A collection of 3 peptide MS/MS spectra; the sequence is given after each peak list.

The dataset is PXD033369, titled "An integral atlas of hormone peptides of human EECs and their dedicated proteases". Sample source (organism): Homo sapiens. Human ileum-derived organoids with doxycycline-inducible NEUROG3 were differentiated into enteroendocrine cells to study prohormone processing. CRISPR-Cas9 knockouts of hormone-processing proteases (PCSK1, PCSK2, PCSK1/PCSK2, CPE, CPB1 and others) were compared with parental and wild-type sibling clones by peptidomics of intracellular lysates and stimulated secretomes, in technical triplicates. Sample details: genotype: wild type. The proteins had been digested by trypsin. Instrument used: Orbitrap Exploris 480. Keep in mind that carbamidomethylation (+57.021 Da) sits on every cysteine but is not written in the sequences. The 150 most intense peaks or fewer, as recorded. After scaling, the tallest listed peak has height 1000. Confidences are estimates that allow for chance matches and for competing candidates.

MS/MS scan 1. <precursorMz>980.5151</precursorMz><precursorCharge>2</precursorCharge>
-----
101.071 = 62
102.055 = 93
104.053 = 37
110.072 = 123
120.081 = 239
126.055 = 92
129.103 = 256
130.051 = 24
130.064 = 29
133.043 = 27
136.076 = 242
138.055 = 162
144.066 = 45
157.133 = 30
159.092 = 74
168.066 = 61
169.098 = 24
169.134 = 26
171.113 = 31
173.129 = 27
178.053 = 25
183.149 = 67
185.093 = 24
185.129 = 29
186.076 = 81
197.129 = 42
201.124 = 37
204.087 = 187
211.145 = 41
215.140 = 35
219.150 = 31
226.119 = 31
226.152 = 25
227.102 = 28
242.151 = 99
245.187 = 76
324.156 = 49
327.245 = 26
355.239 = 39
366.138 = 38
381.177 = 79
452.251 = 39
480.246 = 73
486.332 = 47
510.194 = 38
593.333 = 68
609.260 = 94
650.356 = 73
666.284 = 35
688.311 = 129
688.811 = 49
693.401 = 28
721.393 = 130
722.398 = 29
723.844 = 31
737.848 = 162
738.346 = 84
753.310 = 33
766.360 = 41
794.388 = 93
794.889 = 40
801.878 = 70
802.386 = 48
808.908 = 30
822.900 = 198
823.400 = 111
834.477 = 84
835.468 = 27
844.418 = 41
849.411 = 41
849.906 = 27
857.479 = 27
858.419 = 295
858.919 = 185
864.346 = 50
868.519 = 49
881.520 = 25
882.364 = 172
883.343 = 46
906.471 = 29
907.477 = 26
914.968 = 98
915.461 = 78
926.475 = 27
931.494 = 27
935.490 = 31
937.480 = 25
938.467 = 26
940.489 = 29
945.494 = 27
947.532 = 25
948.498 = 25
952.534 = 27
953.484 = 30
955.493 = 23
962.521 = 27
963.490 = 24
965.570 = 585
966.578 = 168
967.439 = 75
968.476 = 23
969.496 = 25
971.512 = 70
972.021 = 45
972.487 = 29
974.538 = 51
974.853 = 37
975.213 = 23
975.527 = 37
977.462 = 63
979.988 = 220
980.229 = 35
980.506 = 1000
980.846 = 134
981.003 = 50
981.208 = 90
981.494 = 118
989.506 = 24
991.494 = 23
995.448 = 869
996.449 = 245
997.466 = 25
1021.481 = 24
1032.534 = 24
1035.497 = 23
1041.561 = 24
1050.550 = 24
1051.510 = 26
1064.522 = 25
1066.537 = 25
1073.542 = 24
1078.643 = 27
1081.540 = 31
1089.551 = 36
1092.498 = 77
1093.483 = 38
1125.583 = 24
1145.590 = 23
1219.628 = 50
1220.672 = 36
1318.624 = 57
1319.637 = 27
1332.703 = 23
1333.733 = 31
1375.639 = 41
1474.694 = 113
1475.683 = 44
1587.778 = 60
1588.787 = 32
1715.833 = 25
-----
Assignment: AADHDVGSELPPEGVLGALL, probability 99%
Fragment ions:
| m/z | ion |
|---|---|
| 245.187 | y2 |
| 486.332 | y5 |
| 868.519 | y9 |
| 965.570 | y10 |
| 1078.643 | y11 |
| 510.194 | b5 |
| 609.260 | b6 |
| 666.284 | b7 |
| 753.310 | b8 |
| 882.364 | b9 |
| 995.448 | b10 |
| 1092.498 | b11 |
| 688.311 | b14²⁺ |
| 1474.694 | b15 |
| 737.848 | b15²⁺ |
| 1587.778 | b16 |
| 794.388 | b16²⁺ |
| 822.900 | b17²⁺ |
| 1715.833 | b18 |
| 858.419 | b18²⁺ |
| 914.968 | b19²⁺ |
| 1333.733 | y14-H2O |
| 864.346 | b9-H2O |
| 849.411 | b18-H2O²⁺ |
| 971.512 | precursor-H2O²⁺ |
| 980.506 | precursor²⁺ |
| 157.133 | internal AL-CO |
| 171.113 | internal LG |
| 183.149 | internal LP-CO |
| 185.129 | internal AL |
| 211.145 | internal LP |
| 227.102 | internal PE |
| 242.151 | internal LGA |
| 324.156 | internal PPE |
| 381.177 | internal PPEG |
| 480.246 | internal PPEGV |
| 593.333 | internal PPEGVL |
| 102.055 | immonium E |
| 110.072 | immonium H |
| 688.811 | b14²⁺ M+1 |
| 738.346 | b15²⁺ M+1 |
| 794.889 | b16²⁺ M+1 |
| 823.400 | b17²⁺ M+1 |
| 849.906 | b18-H2O²⁺ M+1 |
| 858.919 | b18²⁺ M+1 |
| 966.578 | y10 M+1 |
| 972.021 | precursor-H2O²⁺ M+1 |
| 981.003 | precursor²⁺ M+1 |
| 996.449 | b10 M+1 |
| 1588.787 | b16 M+1 |

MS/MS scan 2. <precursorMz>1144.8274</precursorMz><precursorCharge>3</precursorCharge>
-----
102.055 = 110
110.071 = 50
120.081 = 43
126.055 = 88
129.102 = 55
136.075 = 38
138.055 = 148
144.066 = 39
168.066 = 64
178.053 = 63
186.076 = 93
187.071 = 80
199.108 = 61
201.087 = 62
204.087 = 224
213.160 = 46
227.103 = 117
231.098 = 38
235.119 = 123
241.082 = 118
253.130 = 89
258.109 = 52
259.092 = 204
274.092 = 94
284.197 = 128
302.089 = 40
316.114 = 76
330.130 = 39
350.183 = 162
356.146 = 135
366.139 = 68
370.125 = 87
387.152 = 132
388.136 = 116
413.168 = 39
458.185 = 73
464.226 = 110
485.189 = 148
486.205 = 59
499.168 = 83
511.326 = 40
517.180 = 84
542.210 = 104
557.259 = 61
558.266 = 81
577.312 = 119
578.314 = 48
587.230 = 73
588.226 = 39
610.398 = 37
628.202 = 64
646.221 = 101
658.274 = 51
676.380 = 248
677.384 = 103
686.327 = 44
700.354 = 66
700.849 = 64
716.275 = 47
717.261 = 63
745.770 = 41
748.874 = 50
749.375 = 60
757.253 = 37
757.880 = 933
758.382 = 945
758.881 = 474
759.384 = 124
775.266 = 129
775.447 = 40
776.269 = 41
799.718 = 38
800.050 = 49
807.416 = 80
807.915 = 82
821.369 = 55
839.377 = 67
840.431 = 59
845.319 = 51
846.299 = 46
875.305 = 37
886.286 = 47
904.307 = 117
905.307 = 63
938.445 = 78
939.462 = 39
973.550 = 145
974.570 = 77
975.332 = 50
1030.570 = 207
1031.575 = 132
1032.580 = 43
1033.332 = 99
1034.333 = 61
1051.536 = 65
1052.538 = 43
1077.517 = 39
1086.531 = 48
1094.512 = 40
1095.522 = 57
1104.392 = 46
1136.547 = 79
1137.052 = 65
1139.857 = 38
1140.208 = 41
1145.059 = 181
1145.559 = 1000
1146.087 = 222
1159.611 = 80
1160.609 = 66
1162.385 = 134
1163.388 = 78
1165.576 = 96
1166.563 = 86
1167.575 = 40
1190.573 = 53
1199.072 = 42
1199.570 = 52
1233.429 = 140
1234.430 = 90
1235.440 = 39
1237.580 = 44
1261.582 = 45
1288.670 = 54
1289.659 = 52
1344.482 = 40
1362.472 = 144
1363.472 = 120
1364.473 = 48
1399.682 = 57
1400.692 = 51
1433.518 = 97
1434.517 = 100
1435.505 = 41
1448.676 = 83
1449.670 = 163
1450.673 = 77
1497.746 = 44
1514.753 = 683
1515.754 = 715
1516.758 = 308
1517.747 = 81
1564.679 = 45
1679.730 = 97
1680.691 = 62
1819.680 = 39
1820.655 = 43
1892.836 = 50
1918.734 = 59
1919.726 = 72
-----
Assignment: EEEEEEEEEAEAGEEAVPEEEGPTVVLNPHP, probability 99%
Fragment ions:
| m/z | ion |
|---|---|
| 253.130 | y2 |
| 350.183 | y3 |
| 464.226 | y4 |
| 577.312 | y5 |
| 676.380 | y6 |
| 775.447 | y7 |
| 973.550 | y9 |
| 1030.570 | y10 |
| 1159.611 | y11 |
| 1514.753 | y14 |
| 757.880 | y14²⁺ |
| 807.416 | y15²⁺ |
| 259.092 | b2 |
| 388.136 | b3 |
| 517.180 | b4 |
| 646.221 | b5 |
| 775.266 | b6 |
| 904.307 | b7 |
| 1162.385 | b9 |
| 1233.429 | b10 |
| 1362.472 | b11 |
| 1433.518 | b12 |
| 1918.734 | b17 |
| 235.119 | y2-H2O |
| 1399.682 | y13-H2O |
| 700.354 | y13-H2O²⁺ |
| 748.874 | y14-H2O²⁺ |
| 241.082 | b2-H2O |
| 370.125 | b3-H2O |
| 499.168 | b4-H2O |
| 757.253 | b6-H2O |
| 102.055 | a1 |
| 231.098 | a2 |
| 187.071 | internal GE |
| 199.108 | internal PT |
| 201.087 | internal EA |
| 213.160 | internal VL |
| 227.103 | internal PE |
| 258.109 | internal EAG |
| 316.114 | internal GEE |
| 330.130 | internal EEA |
| 356.146 | internal PEE |
| 387.152 | internal EAGE |
| 413.168 | internal EEGP |
| 485.189 | internal PEEE |
| 542.210 | internal PEEEG |
| 110.071 | immonium H |
| 578.314 | y5 M+1 |
| 677.384 | y6 M+1 |
| 700.849 | y13-H2O²⁺ M+1 |
| 749.375 | y14-H2O²⁺ M+1 |
| 758.382 | y14²⁺ M+1 |
| 758.881 | y14²⁺ M+2 |
| 759.384 | y14²⁺ M+3 |
| 776.269 | b6 M+1 |
| 807.915 | y15²⁺ M+1 |
| 905.307 | b7 M+1 |
| 1031.575 | y10 M+1 |
| 1032.580 | y10 M+2 |
| 1160.609 | y11 M+1 |
| 1163.388 | b9 M+1 |
| 1234.430 | b10 M+1 |
| 1235.440 | b10 M+2 |
| 1363.472 | b11 M+1 |
| 1364.473 | b11 M+2 |
| 1400.692 | y13-H2O M+1 |
| 1434.517 | b12 M+1 |
| 1515.754 | y14 M+1 |
| 1516.758 | y14 M+2 |
| 1919.726 | b17 M+1 |

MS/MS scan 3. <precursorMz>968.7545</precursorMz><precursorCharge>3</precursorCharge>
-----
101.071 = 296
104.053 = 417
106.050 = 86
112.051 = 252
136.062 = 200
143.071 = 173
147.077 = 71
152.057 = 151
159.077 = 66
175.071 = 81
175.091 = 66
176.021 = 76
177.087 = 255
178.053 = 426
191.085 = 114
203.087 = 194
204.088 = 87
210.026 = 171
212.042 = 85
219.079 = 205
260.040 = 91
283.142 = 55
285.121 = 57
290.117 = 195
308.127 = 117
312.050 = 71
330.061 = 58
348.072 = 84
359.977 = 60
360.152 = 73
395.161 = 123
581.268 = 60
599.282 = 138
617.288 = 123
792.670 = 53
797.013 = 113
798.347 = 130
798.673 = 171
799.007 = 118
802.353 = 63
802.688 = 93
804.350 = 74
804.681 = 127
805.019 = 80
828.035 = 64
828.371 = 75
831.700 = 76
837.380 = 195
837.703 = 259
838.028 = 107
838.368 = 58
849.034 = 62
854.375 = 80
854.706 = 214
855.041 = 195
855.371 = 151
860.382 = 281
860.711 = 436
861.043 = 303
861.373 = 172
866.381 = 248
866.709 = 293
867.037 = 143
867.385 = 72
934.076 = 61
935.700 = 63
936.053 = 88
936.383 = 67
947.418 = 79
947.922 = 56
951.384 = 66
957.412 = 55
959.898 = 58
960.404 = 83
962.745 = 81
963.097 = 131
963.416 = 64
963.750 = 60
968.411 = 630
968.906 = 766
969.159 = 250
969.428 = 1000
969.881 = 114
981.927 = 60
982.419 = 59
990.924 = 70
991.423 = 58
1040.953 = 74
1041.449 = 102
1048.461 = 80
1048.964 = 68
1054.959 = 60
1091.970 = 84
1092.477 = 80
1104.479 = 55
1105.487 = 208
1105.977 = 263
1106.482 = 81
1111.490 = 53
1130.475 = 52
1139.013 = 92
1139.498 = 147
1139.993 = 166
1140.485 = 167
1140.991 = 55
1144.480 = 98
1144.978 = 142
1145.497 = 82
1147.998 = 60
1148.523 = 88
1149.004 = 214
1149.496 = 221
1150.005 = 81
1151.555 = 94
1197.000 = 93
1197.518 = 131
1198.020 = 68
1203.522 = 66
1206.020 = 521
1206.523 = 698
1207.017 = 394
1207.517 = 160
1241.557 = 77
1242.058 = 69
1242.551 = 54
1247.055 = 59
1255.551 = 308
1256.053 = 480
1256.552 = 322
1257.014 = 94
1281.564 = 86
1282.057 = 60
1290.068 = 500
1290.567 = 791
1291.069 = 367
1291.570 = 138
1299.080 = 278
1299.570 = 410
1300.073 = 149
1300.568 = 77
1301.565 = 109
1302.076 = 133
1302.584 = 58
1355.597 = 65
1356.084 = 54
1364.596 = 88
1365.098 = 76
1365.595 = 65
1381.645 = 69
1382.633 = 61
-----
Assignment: SSQGGSLPSEEKGHPQEESEESNVSMAS, probability 90%
Fragment ions:
| m/z | ion |
|---|---|
| 106.050 | y1 |
| 177.087 | y2 |
| 308.127 | y3 |
| 395.161 | y4 |
| 1144.480 | y21²⁺ |
| 1301.565 | y25²⁺ |
| 175.071 | b2 |
| 360.152 | b4 |
| 617.288 | b7 |
| 1381.645 | b14 |
| 1040.953 | b20²⁺ |
| 1105.487 | b21²⁺ |
| 1149.004 | b22²⁺ |
| 1206.020 | b23²⁺ |
| 1255.551 | b24²⁺ |
| 1299.080 | b25²⁺ |
| 1364.596 | b26²⁺ |
| 159.077 | y2-H2O |
| 290.117 | y3-H2O |
| 285.121 | b3-H2O |
| 599.282 | b7-H2O |
| 1197.000 | b23-H2O²⁺ |
| 1197.518 | b23-NH3²⁺ |
| 1290.068 | b25-H2O²⁺ |
| 1355.597 | b26-H2O²⁺ |
| 147.077 | a2 |
| 962.745 | precursor-H2O³⁺ |
| 101.071 | immonium Q |
| 104.053 | immonium M |
| 1041.449 | b20²⁺ M+1 |
| 1144.978 | y21²⁺ M+1 |
| 1149.496 | b22²⁺ M+1 |
| 1150.005 | b22²⁺ M+2 |
| 1198.020 | b23-NH3²⁺ M+1 |
| 1206.523 | b23²⁺ M+1 |
| 1207.017 | b23²⁺ M+2 |
| 1207.517 | b23²⁺ M+3 |
| 1256.053 | b24²⁺ M+1 |
| 1256.552 | b24²⁺ M+2 |
| 1290.567 | b25-H2O²⁺ M+1 |
| 1291.069 | b25-H2O²⁺ M+2 |
| 1291.570 | b25-H2O²⁺ M+3 |
| 1302.076 | y25²⁺ M+1 |
| 1302.584 | y25²⁺ M+2 |
| 1365.098 | b26²⁺ M+1 |
| 1365.595 | b26²⁺ M+2 |